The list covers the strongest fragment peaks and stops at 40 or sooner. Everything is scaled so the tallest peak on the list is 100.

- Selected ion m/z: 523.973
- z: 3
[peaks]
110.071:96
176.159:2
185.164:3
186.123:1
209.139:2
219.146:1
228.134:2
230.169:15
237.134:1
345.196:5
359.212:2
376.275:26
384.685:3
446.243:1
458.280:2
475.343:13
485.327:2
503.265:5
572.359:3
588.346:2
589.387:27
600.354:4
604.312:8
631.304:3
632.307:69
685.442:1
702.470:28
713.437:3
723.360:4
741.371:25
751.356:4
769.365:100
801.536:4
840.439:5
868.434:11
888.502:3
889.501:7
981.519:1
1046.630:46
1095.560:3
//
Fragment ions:
110.071: immonium H
209.139: internal HV-CO
228.134: internal IN
230.169: whole tag
237.134: internal HV
359.212: b1+
376.275: y1+
446.243: b2+
475.343: y2+
503.265: b3+
572.359: y3-NH3+
589.387: y3+
604.312: a4+
632.307: b4+
685.442: y4-NH3+
702.470: y4+
741.371: a5+
751.356: b5-H2O+
769.365: b5+
801.536: y5+
840.439: a6+
868.434: b6+
981.519: b7+
1095.560: b8+
Ranking: {"(tmt)-ESGEHVINVK(tmt)": "99%"}
Modified residues: a TMT 6/10/11-plex tag on the N-terminus and a TMT 6/10/11-plex tag on K10; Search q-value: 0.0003; From protein: Calponin-homology (CH) domain-containing protein (NEMVEDRAFT_v1g239614, A7RNL3); Measured neutral mass: 1568.897 Da

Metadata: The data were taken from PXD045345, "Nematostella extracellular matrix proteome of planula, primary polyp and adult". Sample from Nematostella vectensis. Digested with trypsin. The instrument in this experiment was Q Exactive.